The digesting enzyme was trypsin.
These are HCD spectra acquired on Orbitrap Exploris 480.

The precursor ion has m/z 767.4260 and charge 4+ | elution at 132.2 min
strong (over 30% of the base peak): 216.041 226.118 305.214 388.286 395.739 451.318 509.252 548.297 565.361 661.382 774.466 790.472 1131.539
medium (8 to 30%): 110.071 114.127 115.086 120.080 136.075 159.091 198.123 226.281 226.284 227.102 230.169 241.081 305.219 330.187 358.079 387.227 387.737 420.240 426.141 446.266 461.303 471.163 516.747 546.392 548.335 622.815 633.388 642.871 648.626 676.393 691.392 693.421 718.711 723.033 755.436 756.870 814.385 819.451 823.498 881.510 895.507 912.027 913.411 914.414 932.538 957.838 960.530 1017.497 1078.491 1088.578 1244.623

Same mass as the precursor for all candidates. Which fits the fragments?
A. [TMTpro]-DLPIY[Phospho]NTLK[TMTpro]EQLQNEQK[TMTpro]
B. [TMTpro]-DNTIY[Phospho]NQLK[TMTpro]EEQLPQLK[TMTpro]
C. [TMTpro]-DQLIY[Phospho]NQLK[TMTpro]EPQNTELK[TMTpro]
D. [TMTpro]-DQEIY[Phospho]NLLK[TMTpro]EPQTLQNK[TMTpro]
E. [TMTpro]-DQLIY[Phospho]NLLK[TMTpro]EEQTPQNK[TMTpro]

[TMTpro]-DQLIY[Phospho]NLLK[TMTpro]EEQTPQNK[TMTpro], listed as E. Series b and y, matched ions: 2 for A, 2 for B, 7 for C, 5 for D and 16 for E.

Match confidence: very high
Annotated peaks: 136.075 -> imm Y, 198.123 -> internal PQ-CO, 216.041 -> imm Y(ph), 226.118 -> internal PQ, 305.214 -> whole tag, 358.079 -> internal Y[Phospho]N, 387.227 -> y4-NH3 2+, 395.739 -> y4 2+, 420.240 -> b1, 446.266 -> y5 2+, 451.318 -> y1, 471.163 -> internal IY[Phospho]N, 546.392 -> internal LK[TMTpro], 548.297 -> b2, 548.335 -> y2-NH3, 565.361 -> y2, 633.388 -> a3, 661.382 -> b3, 676.393 -> y3-NH3, 691.392 -> internal K[TMTpro]EE, 693.421 -> y3, 774.466 -> b4, 790.472 -> y4, 819.451 -> internal K[TMTpro]EEQ, 895.507 -> b9 2+, 912.027 -> y10 2+, 1017.497 -> b5, 1088.578 -> b12 2+, 1131.539 -> b6, 1244.623 -> b7